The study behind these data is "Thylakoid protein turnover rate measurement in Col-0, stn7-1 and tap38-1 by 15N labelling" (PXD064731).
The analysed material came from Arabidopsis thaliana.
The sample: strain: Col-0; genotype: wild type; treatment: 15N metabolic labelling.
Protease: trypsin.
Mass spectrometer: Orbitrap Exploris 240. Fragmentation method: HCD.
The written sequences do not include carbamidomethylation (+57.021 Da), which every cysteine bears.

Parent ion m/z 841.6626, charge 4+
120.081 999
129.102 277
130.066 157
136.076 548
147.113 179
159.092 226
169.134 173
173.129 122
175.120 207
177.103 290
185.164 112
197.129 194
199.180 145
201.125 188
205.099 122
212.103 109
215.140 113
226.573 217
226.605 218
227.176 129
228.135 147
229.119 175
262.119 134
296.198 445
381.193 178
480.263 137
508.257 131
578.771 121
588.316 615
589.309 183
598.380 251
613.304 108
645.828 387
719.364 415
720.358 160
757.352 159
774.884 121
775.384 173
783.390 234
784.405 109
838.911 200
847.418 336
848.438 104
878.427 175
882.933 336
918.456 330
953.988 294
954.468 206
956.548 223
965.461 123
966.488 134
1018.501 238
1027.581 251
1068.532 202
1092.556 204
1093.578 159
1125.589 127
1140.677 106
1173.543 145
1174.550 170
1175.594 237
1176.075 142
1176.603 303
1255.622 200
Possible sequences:
  GFGFVTMSSVSEVEAAAQQFN[Deamidated]GYELDGRPLR 95%
Formula: C148H223N39O49S
Calculated mass: 3362.5878 Da
Precursor error: +10.0 ppm
Intensity explained: 51%
Bonds covered: 15 of 30
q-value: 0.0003
Observed mass: 3362.621 Da
Residues the ladder does not order: G1-F2, F4-V5, T6-V10, S11-V13, G22-D26, G27-L30
Assignments: 175.12 y1+, 598.38 y5+, 588.32 y10++, 645.83 y11++, 719.36 y12++, 783.39 y13++, 847.42 y14++, 882.93 y15++, 918.46 y16++, 953.99 y17++, 1018.50 y18++, 1176.08 y21++, 205.10 b2+, 262.12 b3+, 508.26 b5+, 774.88 y13-NH3++, 838.91 y14-NH3++, 177.10 a2+, 480.26 a5+, 173.13 internal-VT-CO, 201.13 internal-VT, 229.12 internal-EV, 120.08 immonium F, 136.08 immonium Y, 775.38 y13-NH3++ M+1